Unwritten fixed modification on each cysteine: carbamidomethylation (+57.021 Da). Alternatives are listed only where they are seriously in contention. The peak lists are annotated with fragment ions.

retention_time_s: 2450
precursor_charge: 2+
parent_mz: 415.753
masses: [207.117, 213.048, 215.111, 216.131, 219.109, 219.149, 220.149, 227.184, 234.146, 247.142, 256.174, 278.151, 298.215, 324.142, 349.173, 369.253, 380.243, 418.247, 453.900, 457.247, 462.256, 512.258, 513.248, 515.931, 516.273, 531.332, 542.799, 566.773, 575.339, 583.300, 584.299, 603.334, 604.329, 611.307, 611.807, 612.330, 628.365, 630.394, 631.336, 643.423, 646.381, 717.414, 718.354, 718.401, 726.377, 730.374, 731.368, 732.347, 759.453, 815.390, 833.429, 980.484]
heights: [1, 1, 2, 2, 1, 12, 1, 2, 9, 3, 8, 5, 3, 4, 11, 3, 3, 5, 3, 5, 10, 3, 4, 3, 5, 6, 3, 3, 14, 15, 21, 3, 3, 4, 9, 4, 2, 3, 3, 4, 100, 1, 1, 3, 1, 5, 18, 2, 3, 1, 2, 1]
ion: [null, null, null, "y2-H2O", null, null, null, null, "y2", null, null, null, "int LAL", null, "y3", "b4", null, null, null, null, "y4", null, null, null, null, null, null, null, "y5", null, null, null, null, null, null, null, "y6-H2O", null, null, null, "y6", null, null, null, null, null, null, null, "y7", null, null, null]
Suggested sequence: ALALIDSK - very high, 99%
Modified residues: none; Molecular formula: C37H67N9O12; Monoisotopic mass: 829.4909 Da; Share of listed intensity explained: 46%; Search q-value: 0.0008

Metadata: Sample source (organism): Oncorhynchus mykiss. Rainbow trout were bath-exposed to Yersinia ruckeri biotype 1 (CSF007-82) or biotype 2 (A7959-11), or mock-exposed to sterile broth, and the posterior intestinal mucosa was sampled to profile proteome changes. Pools of three fish form three biological replicates per group; these runs are the information-dependent acquisition runs at 3 days post exposure. Sample details: material: posterior intestinal mucosa; treatment: mock exposure (sterile tryptic soya broth); time: 3 days post exposure; extract: FASP tryptic digest. Proteolysis: trypsin. Run on TripleTOF 5600.